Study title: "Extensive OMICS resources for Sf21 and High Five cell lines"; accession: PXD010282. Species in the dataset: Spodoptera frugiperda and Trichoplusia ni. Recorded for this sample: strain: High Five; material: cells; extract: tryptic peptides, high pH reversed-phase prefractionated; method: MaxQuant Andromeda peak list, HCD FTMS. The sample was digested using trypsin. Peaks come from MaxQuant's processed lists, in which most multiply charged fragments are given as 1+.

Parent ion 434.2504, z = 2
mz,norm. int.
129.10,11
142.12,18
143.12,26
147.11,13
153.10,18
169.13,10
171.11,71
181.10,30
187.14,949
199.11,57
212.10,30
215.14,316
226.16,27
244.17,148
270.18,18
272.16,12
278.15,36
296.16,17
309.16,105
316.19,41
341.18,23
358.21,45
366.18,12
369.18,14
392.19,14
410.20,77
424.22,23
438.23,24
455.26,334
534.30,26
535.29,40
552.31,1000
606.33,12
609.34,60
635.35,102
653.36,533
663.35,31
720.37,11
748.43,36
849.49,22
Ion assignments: 552.31 is y5, 187.14 is a2, 653.36 is y6, 455.26 is y4, 215.14 is b2, 244.17 is y2, 309.16 is internal PPN, 635.35 is y6-H2O, 410.20 is internal TPPN, 171.11 is internal TP-CO, 199.11 is internal TP, 358.21 is y3, 316.19 is b3, 535.29 is y5-NH3, 278.15 is internal TPP-H2O, 748.43 is y7-H2O, 212.10 is internal PN, 181.10 is internal TP-H2O, 226.16 is y2-H2O, 438.23 is y4-NH3, 341.18 is y3-NH3, 296.16 is internal TPP, 147.11 is y1, 606.33 is b6-H2O, 129.10 is y1-H2O
ID: TLTPPNPK
Reliability: 99%
Competing matches: nothing close
Chemical formula: C39H66N10O12 | Mass error: +0.1 ppm | Matched intensity: 93% | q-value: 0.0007 | Observed mass: 866.486 Da